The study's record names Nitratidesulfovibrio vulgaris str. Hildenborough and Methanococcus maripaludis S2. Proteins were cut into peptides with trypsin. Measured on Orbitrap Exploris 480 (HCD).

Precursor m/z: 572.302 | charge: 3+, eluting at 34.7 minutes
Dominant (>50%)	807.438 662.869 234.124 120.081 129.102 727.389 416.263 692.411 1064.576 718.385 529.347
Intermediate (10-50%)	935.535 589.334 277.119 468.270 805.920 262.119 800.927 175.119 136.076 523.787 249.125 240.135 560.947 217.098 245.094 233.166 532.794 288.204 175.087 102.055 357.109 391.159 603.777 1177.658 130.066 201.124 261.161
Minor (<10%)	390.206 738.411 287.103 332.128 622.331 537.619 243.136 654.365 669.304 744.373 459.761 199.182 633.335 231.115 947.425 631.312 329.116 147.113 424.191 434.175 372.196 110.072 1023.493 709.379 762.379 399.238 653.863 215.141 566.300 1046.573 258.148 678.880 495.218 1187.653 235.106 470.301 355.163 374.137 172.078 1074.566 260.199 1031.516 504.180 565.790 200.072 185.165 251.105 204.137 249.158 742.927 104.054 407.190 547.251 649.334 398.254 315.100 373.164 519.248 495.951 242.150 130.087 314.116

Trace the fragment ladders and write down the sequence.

At charge 3+, a precursor m/z of 572.302 gives a neutral mass of 1713.884 Da.

The y ions, taken from the C-terminus, build up from water plus a proton (19.018):
y1 175.119: +156.101 = R
y2 288.204: +113.085 = L/I
y3 416.263: +128.059 = Q
y4 529.347: +113.084 = L/I
y5 692.411: +163.064 = Y
y6 807.438: +115.027 = D
y7 935.535: +128.097 = K
y8 1064.576: +129.041 = E
y9 1177.658: +113.082 = L/I
Between the last y ion and the whole peptide (MH+): 537.23 = a gap of unknown composition

b ions read from the N-terminal end; the starting point is a proton (1.007):
b2 262.119: +261.112 = a gap consistent with F + N
b3 391.159: +129.040 = E

The complement of y 1177.658 lies 147.08 from b 391.159: F

The steps fix <gap 261.112>EFLEKDYLQLR, where a mass stands for residues that they leave open. L is written for L/I.

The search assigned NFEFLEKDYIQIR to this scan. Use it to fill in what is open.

The gap of 261.112 is NF, calculated 261.111.
The whole peptide comes to 1713.873 Da, against 1713.884 measured.

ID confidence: 0.99
Assigned peaks: y1 175.119, y2 288.204, y3 416.263, y4 529.347, y5 692.411, y6 807.438, y7 935.535, y7(2+) 468.270, y8 1064.576, y8(2+) 532.794, y9 1177.658, y9(2+) 589.334, y10(2+) 662.869, y11(2+) 727.389, y12(2+) 800.927, b2 262.119, b3 391.159, y3-H2O 398.254, y3-NH3 399.238, y7-NH3(2+) 459.761, y8-H2O 1046.573, y8-H2O(2+) 523.787, y10-H2O(2+) 653.863, y11-H2O(2+) 718.385, b2-NH3 245.094, b3-NH3 374.137, b12-NH3(2+) 762.379, a2 234.124, precursor-H2O(3+) 566.300, internal LE-CO 215.141, internal FL-CO 233.166, internal EK-H2O 240.135, internal IQ 242.150, internal LE 243.136, internal FE-CO 249.125, internal EK 258.148, internal FL 261.161, internal FE 277.119, internal EFL-H2O 372.196, internal EFL 390.206, internal FEF 424.191, internal EFLE 519.248, imm E 102.055, imm F 120.081, imm Y 136.076, y10-H2O(2+) iso1 654.365